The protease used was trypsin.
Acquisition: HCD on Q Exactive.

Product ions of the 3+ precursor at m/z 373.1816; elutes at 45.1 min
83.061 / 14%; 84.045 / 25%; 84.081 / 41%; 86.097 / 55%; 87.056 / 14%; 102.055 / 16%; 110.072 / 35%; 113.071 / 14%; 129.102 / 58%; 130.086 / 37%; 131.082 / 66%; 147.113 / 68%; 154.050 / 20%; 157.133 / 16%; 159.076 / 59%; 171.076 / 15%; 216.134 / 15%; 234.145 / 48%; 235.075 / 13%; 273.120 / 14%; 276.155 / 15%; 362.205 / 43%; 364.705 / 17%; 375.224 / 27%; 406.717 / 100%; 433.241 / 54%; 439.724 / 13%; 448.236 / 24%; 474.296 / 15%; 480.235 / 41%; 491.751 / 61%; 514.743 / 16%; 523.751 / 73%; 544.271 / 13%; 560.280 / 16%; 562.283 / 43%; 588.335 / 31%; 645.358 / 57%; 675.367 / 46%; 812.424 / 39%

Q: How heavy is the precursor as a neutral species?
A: The m/z less the proton mass (1.00728), all multiplied by 3, is 1116.523 Da.

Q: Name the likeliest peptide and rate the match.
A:
  ASM[Oxidation]HLEAGASK (prob. 0.99)

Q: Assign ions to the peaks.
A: 406.717: y8++; 523.751: y10++; 147.113: y1; 131.082: a2; 491.751: y10-CH4SO++; 159.076: b2; 129.102: y1-H2O; 86.097: Imm-L/I; 433.241: y5; 234.145: y2; 675.367: y7; 562.283: y6; 362.205: y4; 480.235: y9++; 84.081: Imm-K-NH3; 812.424: y8; 130.086: y1-NH3; 110.072: Imm-H; 84.045: Imm-E-H2O; 448.236: y9-CH4SO++; 514.743: y10-H2O++; 102.055: Imm-E; 216.134: y2-H2O; 544.271: y6-H2O; 235.075: int(SM[Oxidation])

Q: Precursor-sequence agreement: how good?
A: theoretical_mz=373.1817; error=-0.3 ppm.

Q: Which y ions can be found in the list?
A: y1, y2, y4, y5, y6, y7, y8, y9 and y10.

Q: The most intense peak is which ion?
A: m/z 406.717 = y8++; the last 8 residues (HLEAGASK), charge 2+.